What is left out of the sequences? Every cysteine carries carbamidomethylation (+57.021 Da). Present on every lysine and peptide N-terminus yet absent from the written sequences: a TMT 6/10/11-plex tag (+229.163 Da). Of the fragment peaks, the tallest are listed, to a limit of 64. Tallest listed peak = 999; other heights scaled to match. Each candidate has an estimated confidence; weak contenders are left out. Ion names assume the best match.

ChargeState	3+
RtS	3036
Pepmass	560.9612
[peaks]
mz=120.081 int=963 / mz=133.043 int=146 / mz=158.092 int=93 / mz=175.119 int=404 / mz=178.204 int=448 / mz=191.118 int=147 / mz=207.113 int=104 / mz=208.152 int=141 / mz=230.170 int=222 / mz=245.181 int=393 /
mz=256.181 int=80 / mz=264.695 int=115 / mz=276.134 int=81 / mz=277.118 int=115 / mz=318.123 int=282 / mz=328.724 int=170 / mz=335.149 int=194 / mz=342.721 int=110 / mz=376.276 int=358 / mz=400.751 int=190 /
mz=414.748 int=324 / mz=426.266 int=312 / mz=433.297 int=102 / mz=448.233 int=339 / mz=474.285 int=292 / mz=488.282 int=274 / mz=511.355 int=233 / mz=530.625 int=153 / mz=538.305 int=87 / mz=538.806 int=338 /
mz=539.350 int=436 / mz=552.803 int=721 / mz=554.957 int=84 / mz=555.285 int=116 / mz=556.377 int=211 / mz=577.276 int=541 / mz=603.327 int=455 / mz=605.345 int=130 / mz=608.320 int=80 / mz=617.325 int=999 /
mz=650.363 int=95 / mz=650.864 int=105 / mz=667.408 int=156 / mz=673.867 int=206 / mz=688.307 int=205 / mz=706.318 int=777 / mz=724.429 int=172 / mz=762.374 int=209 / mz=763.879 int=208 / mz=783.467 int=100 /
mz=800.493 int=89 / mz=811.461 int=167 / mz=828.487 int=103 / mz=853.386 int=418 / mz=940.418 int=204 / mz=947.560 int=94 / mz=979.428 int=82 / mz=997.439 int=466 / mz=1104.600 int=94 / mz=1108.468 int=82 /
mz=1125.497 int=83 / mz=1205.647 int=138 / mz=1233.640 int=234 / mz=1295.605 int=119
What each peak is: [(617.33, "b9^2"), (120.08, "immonium F"), (706.32, "y5"), (552.80, "b8^2"), (577.28, "y4"), (997.44, "y8"), (539.35, "b3-NH3"), (853.39, "y6"), (175.12, "y1"), (448.23, "y3"), (414.75, "b6^2"), (426.27, "b2-NH3"), (318.12, "y2-NH3"), (488.28, "b7^2"), (1233.64, "b9"), (230.17, "intact tag"), (556.38, "b3"), (673.87, "b10^2"), (688.31, "y5-H2O"), (940.42, "y7"), (335.15, "y2"), (724.43, "b5-NH3"), (811.46, "b6-NH3"), (667.41, "b4-NH3"), (133.04, "immonium C(cam)"), (1205.65, "a9"), (1295.61, "y11"), (555.29, "p-NH3^3"), (277.12, "int. FE"), (342.72, "b4^2"), (828.49, "b6"), (1104.60, "b8"), (158.09, "y1-NH3"), (800.49, "a6"), (554.96, "p-H2O^3"), (1125.50, "y9"), (1108.47, "y9-NH3"), (979.43, "y8-H2O"), (608.32, "b9-H2O^2")]
Top candidate: RGLQGSFEELCR
Estimated probability: 99%
Could also be: none
Modified residues: only the fixed ones | Precursor error: +0.1 ppm | Share of listed intensity explained: 69% | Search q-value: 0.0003 | Taxon: Mus musculus | Measured neutral mass: 1679.862 Da | Residues the ladder does not order: G2-L3

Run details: organism=Mus musculus. Experimental condition: run type: fraction series; material: liver; genotype: Hlcs floxed; time: 24 h fasted; tmt mix: eGFP-injected control and iCre-injected Hlcs liver knockout; fraction: 14. Digestion was done with trypsin. The peptide ions were fragmented by HCD; the mass spectrometer was Orbitrap Fusion Lumos.